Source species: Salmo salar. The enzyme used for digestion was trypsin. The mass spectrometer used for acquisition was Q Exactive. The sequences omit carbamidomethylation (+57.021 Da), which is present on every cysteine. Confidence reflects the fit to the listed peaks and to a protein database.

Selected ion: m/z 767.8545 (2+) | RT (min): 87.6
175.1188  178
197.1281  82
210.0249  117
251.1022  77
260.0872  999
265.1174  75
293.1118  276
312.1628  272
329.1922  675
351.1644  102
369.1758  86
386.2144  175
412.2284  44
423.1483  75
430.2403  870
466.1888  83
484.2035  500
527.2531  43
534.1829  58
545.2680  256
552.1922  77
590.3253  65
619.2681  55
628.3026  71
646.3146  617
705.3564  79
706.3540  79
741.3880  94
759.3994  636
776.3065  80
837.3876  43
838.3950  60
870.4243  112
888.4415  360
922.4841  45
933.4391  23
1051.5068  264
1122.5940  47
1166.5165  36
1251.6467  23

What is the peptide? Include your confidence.
#1 [Gln->pyro-Glu]-QISGDYELTDTPGR - high

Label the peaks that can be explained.
mz,ion
260.0872,int. SGD
430.2403,y4
329.1922,y3
759.3994,y7
646.3146,y6
484.2035,b5
888.4415,y8
293.1118,int. YE
312.1628,y3-NH3
1051.5068,y9
545.2680,y5
175.1188,y1
870.4243,y8-H2O
351.1644,b4-H2O
741.3880,y7-H2O
369.1758,b4
466.1888,b5-H2O
197.1281,a2
776.3065,b7
265.1174,int. YE-CO
423.1483,int. SGDY
628.3026,y6-H2O
412.2284,y4-H2O
527.2531,y5-H2O

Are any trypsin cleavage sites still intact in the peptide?
None were missed.

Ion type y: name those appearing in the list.
y1, y3, y4, y5, y6, y7, y8 and y9.